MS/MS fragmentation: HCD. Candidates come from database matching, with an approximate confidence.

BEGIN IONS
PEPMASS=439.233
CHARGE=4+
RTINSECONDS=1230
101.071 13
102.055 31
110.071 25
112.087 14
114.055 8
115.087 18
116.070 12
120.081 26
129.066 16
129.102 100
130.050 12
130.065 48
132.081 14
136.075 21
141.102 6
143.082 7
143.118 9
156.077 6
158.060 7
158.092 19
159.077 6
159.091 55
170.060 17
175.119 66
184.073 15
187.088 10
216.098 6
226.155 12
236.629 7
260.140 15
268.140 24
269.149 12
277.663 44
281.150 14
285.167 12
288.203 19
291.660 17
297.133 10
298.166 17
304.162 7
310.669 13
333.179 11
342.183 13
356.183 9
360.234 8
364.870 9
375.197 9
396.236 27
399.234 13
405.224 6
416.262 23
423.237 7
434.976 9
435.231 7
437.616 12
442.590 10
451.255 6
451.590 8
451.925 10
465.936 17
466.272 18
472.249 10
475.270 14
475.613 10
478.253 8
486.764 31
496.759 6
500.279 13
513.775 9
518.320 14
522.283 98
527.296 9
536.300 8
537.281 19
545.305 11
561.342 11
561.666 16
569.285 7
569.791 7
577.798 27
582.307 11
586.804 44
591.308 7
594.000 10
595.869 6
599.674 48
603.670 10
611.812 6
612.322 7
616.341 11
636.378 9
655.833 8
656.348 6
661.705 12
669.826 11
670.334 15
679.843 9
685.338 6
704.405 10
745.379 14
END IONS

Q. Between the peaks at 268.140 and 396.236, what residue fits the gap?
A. The gap amounts to 128.096; the matching residue is lysine (K) at residue mass 128.095.

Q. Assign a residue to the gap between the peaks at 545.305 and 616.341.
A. Spacing 71.036 -> alanine (A), residue mass 71.037.

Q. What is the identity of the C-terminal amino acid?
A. That is arginine (R).

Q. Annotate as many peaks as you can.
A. 175.12 is y1+ +R; 288.20 is y2+ +L; 416.26 is y3+ +Q; 545.31 is y4+ +E; 616.34 is y5+ +A; 745.38 is y6+ +E; 486.76 is y8++ +AR; 522.28 is y9++ +A; 586.80 is y10++ +E; 679.84 is y11++ +W; 268.14 is b2+ +[Gln->pyro-Glu]-QR; 396.24 is b3+ +K; 291.66 is b4++ +W; 356.18 is b5++ +E; 569.79 is b9++; 669.83 is b11++ +AE; 158.09 is y1-NH3+; 399.23 is y3-NH3+; 527.30 is y4-H2O+; 478.25 is y8-NH3++; 513.78 is y9-NH3++; 577.80 is y10-H2O++; 496.76 is b8-NH3++; 434.98 is precursor-NH3++++; 101.07 is immonium Q; 102.06 is immonium E; 112.09 is immonium R-NH3; 159.09 is immonium W; 435.23 is precursor-NH3++++ iso1

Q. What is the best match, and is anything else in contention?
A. [Gln->pyro-Glu]-QRKWEAAREAEQLR
Certainty: 0.99

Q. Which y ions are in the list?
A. y1, y2, y3, y4, y5, y6, y8, y9, y10 and y11.

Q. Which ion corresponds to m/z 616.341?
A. That's y5+ at m/z 616.341, in other words the last 5 residues (AEQLR), charge 1+.

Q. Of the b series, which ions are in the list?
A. b2, b3, b4, b5, b9 and b11.